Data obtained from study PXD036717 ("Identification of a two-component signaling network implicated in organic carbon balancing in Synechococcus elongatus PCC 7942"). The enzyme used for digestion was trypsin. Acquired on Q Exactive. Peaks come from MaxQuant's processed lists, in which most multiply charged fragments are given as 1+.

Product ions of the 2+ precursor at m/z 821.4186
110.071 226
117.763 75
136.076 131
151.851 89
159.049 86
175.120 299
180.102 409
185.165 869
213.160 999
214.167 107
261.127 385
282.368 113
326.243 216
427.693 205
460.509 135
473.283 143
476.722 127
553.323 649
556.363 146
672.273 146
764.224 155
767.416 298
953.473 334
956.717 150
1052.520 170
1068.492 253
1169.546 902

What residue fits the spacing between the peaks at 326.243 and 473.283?
That is a gap of 147.040, so it matches methionine (M) with oxidation (residue mass 147.035).

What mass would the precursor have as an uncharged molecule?
Neutral mass = 2 × (m/z − 1.00728) = 1640.823 Da.

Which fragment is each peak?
{"b2": 213.16, "y11": 1169.55, "a2": 185.17, "y5": 553.32, "internal-IM[Oxidation]": 261.13, "y9": 953.47, "y1": 175.12, "y7": 767.42, "y10": 1068.49, "immonium H": 110.07, "b3": 326.24, "b4": 473.28}

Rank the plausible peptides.
1) IVIM[Oxidation]TDADVDGAHIR | 99%